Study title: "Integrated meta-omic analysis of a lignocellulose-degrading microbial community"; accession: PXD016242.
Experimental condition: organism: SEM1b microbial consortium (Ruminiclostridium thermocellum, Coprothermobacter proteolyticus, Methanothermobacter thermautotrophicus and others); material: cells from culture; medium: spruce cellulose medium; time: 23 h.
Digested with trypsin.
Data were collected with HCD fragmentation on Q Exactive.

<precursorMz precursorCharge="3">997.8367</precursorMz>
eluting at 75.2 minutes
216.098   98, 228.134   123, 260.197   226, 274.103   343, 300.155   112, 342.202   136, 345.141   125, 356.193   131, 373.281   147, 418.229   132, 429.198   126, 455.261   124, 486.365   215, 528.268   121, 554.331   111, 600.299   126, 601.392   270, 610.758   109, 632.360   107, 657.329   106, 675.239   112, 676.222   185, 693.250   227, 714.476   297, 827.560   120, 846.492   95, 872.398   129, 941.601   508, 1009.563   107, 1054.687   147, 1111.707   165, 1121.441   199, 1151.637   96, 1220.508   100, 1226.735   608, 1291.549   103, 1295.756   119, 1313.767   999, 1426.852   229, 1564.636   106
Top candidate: GASTDNM[Oxidation]PTTEVASGELSN[Deamidated]GINIIDLLLK picked at isotope +1 (probable)
Molecular formula: C126H212N32O49S
Calculated monoisotopic mass: 2989.4802 Da
Backbone bonds with an ion: 17 of 28
Protein: Tyrosine--tRNA ligase (tyrS, A3DDC9)
Protein positions: 322-350
Taxon: Acetivibrio thermocellus
Neutral mass: 2990.488 Da (M+1 peak)
Ions assigned:
b3: 216.10
internal IN: 228.13
y2: 260.20
internal SGE: 274.10
internal PTT: 300.16
internal IID: 342.20
internal ASGE: 345.14
y3: 373.28
internal PTTE: 429.20
y4: 486.37
internal PTTEV: 528.27
y5: 601.39
b7-H2O: 675.24
b7-NH3: 676.22
b7: 693.25
y6: 714.48
y7: 827.56
y8: 941.60
y9: 1054.69
y10: 1111.71
b11: 1121.44
b12: 1220.51
y11: 1226.74
b13: 1291.55
y12-H2O: 1295.76
y12: 1313.77
y13: 1426.85
b16: 1564.64